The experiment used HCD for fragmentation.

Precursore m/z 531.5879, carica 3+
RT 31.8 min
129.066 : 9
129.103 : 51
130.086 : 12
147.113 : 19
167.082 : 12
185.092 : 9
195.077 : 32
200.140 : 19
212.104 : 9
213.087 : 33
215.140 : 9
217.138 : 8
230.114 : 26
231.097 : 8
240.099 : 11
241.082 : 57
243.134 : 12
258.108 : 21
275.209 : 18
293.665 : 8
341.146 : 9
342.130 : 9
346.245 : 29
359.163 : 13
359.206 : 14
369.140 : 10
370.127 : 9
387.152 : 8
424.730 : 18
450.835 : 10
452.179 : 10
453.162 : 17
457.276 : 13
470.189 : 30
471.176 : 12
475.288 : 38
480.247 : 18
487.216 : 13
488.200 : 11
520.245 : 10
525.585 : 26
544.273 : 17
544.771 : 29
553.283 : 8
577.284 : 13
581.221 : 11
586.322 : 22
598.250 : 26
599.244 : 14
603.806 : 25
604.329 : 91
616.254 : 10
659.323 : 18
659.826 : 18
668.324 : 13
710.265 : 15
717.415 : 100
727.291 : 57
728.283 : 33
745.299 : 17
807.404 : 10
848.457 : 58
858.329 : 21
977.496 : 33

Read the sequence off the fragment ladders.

The precursor has m/z 531.5879 and charge 3+, which gives a neutral mass of 1591.742 Da.

y series (read from the C-terminus; start 19.018, water plus a proton):
y1 147.113: +128.095 = K
y2 275.209: +128.096 = K
y3 346.245: +71.036 = A
y4 475.288: +129.043 = E
y5 604.329: +129.041 = E
y6 717.415: +113.086 = L/I
y7 848.457: +131.042 = M
y8 977.496: +129.039 = E
From: last y ion; to: whole peptide (MH+); difference: 615.25 = an unread stretch

The b series is read from the N-terminus and starts from a proton (1.007):
b2 258.108: +257.101 = a gap, perhaps A + W, or C(+57.02) + P, or E + Q
b3 387.152: +129.044 = E
b4 488.200: +101.048 = T
b5 616.254: +128.054 = Q
b6 745.299: +129.045 = E

Sequence with mass gaps: (257.101 Da)ETQEMLEEAKK. L = Leu or Ile.

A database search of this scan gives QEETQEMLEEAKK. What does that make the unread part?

QE accounts for the 257.101 gap (calc. 257.101).
Whole peptide: calculated 1591.740 Da, measured 1591.742.

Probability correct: 99%
Annotated peaks: 129.103 y1-H2O, 130.086 y1-NH3, 147.113 y1, 200.140 internal AK, 213.087 internal ET-H2O, 215.140 internal LE-CO, 230.114 a2, 231.097 internal ET, 240.099 b2-H2O, 241.082 b2-NH3, 243.134 internal LE, 258.108 b2, 275.209 y2, 293.665 y5-H2O^2, 346.245 y3, 359.206 y6^2, 369.140 b3-H2O, 370.127 b3-NH3, 387.152 b3, 424.730 y7^2, 457.276 y4-H2O, 470.189 b4-H2O, 471.176 b4-NH3, 475.288 y4, 480.247 y8-H2O^2, 488.200 b4, 525.585 p-H2O^3, 544.273 y9-H2O^2, 544.771 y9-NH3^2, 553.283 y9^2, 586.322 y5-H2O, 598.250 b5-H2O, 603.806 y10^2, 604.329 y5, 616.254 b5, 659.323 y11-H2O^2, 659.826 y11-H2O^2 iso1, 668.324 y11^2, 717.415 y6, 727.291 b6-H2O, 728.283 b6-NH3, 745.299 b6, 848.457 y7, 858.329 b7-H2O, 977.496 y8